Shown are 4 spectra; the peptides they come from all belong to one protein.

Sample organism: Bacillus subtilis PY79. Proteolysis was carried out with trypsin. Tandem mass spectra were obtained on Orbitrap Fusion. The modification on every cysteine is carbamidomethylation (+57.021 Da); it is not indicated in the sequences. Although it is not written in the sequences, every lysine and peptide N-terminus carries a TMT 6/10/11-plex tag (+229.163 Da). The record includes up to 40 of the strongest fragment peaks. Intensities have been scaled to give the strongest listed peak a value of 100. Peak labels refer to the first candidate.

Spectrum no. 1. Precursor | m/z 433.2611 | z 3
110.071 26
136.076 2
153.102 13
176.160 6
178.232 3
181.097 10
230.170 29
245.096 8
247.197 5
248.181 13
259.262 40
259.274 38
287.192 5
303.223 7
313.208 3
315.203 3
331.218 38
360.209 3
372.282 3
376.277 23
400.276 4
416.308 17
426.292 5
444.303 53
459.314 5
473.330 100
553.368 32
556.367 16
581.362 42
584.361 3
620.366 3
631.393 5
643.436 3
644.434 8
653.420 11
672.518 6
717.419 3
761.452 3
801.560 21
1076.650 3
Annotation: y(1) +K = 376.277 | y(2) +P = 473.330 | y(3) +M(+15.99) = 620.366 | y(4) +P = 717.419 | b(1) +T = 331.218 | b(2) +L = 444.303 | b(3) +H = 581.362 | y(3)-CH4SO = 556.367 | y(4)-CH4SO = 653.420 | b(2)-H2O = 426.292 | b(5)-CH4SO = 761.452 | a(1) = 303.223 | a(2) = 416.308 | a(3) = 553.368 | internal PM(+15.99) = 245.096 | H immonium = 110.071 | cleaved tag = 230.170
Best hit: TLHPM(+15.99)PK
Probability: 99%

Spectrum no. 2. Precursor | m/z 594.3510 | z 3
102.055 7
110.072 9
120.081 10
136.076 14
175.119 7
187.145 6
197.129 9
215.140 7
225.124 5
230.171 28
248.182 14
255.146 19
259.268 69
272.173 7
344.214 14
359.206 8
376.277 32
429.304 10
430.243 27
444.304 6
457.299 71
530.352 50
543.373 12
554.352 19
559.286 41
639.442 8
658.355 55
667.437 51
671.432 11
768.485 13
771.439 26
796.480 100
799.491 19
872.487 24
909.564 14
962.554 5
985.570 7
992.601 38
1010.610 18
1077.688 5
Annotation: y(1) +R = 175.119 | y(2) +P = 272.173 | y(3) +S = 359.206 | y(4) +A = 430.243 | y(5) +E = 559.286 | y(6) +V = 658.355 | y(7) +L = 771.439 | y(8) +T = 872.487 | y(9) +L = 985.570 | b(1) +N = 344.214 | b(2) +L = 457.299 | b(3) +P = 554.352 | b(4) +L = 667.437 | b(5) +E = 796.480 | b(6) +L = 909.564 | b(7) +T = 1010.610 | y(2)-NH3 = 255.146 | b(7)-H2O = 992.601 | a(2) = 429.304 | a(4) = 639.442 | a(5) = 768.485 | internal LT-CO = 187.145 | internal LT-H2O = 197.129 | internal LT = 215.140 | E immonium = 102.055 | cleaved tag = 230.171
Best hit: NLPLELTLVEASPR
Probability: 99%

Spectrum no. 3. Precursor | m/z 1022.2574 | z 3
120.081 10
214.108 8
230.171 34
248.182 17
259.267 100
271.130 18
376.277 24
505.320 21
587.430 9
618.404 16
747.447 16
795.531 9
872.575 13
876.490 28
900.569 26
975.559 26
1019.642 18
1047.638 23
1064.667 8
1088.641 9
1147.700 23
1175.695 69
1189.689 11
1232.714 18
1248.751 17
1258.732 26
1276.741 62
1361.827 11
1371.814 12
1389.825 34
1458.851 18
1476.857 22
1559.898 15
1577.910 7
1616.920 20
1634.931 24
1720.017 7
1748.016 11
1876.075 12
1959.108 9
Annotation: y(1) +K = 376.277 | y(2) +E = 505.320 | y(3) +I = 618.404 | y(4) +E = 747.447 | y(5) +E = 876.490 | y(6) +V = 975.559 | y(7) +L = 1088.641 | y(8) +T = 1189.689 | b(1) +K = 587.430 | b(4) +QGQ = 900.569 | b(5) +F = 1047.638 | b(6) +Q = 1175.695 | b(7) +T = 1276.741 | b(8) +L = 1389.825 | b(9) +S = 1476.857 | b(10) +T = 1577.910 | b(11) +G = 1634.931 | b(12) +L = 1748.016 | b(13) +Q = 1876.075 | b(7)-H2O = 1258.732 | b(8)-H2O = 1371.814 | b(9)-H2O = 1458.851 | b(10)-H2O = 1559.898 | b(11)-H2O = 1616.920 | b(14)-H2O = 1959.108 | a(4) = 872.575 | a(5) = 1019.642 | a(6) = 1147.700 | a(7) = 1248.751 | a(8) = 1361.827 | a(12) = 1720.017 | F immonium = 120.081 | cleaved tag = 230.171
Best hit: KQGQFQTLSTGLQTLVEEIEK
Probability: 99%

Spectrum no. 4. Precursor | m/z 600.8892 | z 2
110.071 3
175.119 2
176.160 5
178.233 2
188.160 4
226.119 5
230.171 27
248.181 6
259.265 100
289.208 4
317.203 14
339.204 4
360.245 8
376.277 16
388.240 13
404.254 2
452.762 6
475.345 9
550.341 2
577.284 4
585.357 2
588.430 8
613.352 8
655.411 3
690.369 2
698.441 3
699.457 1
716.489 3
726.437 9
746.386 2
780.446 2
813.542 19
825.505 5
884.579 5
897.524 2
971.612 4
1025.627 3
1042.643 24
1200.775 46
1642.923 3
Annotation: y(1) +K = 376.277 | y(2) +V = 475.345 | y(3) +L = 588.430 | y(4) +Q = 716.489 | y(5) +P = 813.542 | y(6) +A = 884.579 | b(1) +S = 317.203 | b(2) +A = 388.240 | b(4) +PQ = 613.352 | b(5) +L = 726.437 | b(6) +V = 825.505 | y(4)-NH3 = 699.457 | a(1) = 289.208 | a(2) = 360.245 | a(4) = 585.357 | a(5) = 698.441 | p = 1200.775 | internal PQL = 339.204 | cleaved tag = 230.171
Best hit: SAPQLVK
Probability: 99%

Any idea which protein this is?
Coproporphyrinogen III oxidase (cgoX, P32397).

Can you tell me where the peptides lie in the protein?
NLPLELTLVEASPR (32-45), SAPQLVK (73-79), TLHPMPK (102-108), KQGQFQTLSTGLQTLVEEIEK (223-243).

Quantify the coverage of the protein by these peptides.
49/470 residues (10%).